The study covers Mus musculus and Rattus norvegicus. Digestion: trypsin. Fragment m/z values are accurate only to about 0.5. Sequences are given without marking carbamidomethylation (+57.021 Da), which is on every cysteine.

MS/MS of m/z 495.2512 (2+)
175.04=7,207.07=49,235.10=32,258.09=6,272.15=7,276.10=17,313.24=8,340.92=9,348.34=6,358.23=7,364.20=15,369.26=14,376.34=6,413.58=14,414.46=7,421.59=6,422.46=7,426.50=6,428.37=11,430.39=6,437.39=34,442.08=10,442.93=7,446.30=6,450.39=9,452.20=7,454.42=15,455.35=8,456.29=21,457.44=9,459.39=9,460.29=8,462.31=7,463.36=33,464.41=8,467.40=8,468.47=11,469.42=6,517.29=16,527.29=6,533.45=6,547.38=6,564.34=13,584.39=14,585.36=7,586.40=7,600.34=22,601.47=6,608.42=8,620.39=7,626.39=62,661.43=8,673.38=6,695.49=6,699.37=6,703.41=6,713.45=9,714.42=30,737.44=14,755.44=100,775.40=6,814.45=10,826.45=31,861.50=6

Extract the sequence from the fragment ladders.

The precursor appears at m/z 495.2512 with charge 2+; its neutral mass is 988.488 Da.

The y ladder begins at 19.018 (water plus a proton) and is read from the C-terminus:
y? 376.34: +357.32 = residues left unassigned
y? 463.36: +87.02 = S
y? 626.39: +163.03 = Y
y? 755.44: +129.05 = E
y? 826.45: +71.01 = A
The last y ion falls 163.05 short of MH+, which corresponds to Y

The b series is read from the N-terminus and starts from a proton (1.007):
b2 235.10: +234.09 = a gap that fits A + Y, or F + S, or H + P, or M(+15.99) + S (order open)
b3 364.20: +129.10 = E
b4 527.29: +163.09 = Y

That gives YAEYS[357.32]; these steps do not settle the rest.

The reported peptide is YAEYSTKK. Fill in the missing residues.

- TKK: calculated 357.238, observed 357.32
Its calculated mass is 988.487 Da, and the precursor gives 988.488.

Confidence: confident, 99%
Labelled peaks:
207.07 a2
235.10 b2
358.23 y3-H2O
364.20 b3
369.26 y6-H2O 2+
376.34 y3
446.30 y4-NH3
463.36 y4
464.41 y4 isotope
527.29 b4
608.42 y5-H2O
626.39 y5
737.44 y6-H2O
755.44 y6
826.45 y7